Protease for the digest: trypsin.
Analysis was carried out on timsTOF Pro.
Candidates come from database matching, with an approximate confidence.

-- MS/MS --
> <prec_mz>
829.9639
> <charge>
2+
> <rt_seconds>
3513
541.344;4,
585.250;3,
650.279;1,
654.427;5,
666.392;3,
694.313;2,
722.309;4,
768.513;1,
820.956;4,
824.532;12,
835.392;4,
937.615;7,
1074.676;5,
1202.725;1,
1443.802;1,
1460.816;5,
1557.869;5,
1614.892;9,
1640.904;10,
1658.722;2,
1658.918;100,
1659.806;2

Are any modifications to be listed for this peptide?
No reportable modification.

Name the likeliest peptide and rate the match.
TPEEQHLGILGPVIR [confident, 99%]

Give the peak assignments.
541.344 -> y5, 585.250 -> b5, 654.427 -> y6, 666.392 -> y12(2+), 694.313 -> a6, 722.309 -> b6, 820.956 -> precursor-H2O(2+), 824.532 -> y8, 835.392 -> b7, 937.615 -> y9, 1074.676 -> y10, 1202.725 -> y11, 1443.802 -> y13-NH3, 1460.816 -> y13, 1557.869 -> y14, 1658.918 -> precursor

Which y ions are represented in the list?
y5, y6, y8, y9, y10, y11, y12, y13 and y14.

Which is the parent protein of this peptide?
ferroxidase (cp, A0A6P6J1W4, Carassius auratus), residues 441 to 455.

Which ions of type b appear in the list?
b5, b6 and b7.

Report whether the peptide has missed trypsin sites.
No, none.